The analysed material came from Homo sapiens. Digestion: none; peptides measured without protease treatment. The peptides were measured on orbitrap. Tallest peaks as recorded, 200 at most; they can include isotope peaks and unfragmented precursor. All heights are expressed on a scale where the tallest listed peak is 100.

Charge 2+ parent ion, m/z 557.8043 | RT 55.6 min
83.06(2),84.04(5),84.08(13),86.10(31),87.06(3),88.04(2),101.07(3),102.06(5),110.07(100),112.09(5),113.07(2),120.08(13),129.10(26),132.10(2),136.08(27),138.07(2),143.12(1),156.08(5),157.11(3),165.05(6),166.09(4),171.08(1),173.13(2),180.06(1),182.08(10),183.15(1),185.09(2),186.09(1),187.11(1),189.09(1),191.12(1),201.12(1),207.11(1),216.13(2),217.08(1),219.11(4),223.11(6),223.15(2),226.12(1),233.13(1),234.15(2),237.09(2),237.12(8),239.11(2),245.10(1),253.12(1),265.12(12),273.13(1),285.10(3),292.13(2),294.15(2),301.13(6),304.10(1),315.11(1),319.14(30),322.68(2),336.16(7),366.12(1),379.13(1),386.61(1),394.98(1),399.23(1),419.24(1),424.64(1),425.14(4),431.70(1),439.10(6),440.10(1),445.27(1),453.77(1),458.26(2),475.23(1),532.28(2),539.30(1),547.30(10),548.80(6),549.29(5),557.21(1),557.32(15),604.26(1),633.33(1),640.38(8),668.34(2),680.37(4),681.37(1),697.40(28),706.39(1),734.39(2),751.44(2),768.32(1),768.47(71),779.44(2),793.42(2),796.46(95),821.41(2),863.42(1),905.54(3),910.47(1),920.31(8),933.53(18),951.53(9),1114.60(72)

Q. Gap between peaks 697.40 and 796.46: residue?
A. A gap of 99.06 fits valine (V), residue mass 99.07.

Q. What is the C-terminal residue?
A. Y (tyrosine).

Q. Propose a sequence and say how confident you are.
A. RQILEGVHY - 0.99

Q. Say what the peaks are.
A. imm. E-H2O at 84.04 | imm. L/I at 86.10 | imm. Q at 101.07 | imm. E at 102.06 | imm. H at 110.07 | imm. R-NH3 at 112.09 | imm. Y at 136.08 | y1+ at 182.08 | y2-H2O+ at 301.13 | y2+ at 319.14 | b8-H2O++ at 458.26 | y4+ at 475.23 | precursor-H2O++ at 548.80 | precursor-NH3++ at 549.29 | y5+ at 604.26 | b5+ at 640.38 | b6-NH3+ at 680.37 | b6-NH3+ isotope at 681.37 | b6+ at 697.40 | a7+ at 768.47 | b7-NH3+ at 779.44 | b7+ at 796.46 | a8+ at 905.54 | b8+ at 933.53 | precursor+ at 1114.60

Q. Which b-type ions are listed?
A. b5, b6, b7 and b8.

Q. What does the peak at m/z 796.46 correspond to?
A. m/z 796.46: b7+, the first 7 residues (RQILEGV), charge 1+.

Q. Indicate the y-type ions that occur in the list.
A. y1, y2, y4 and y5.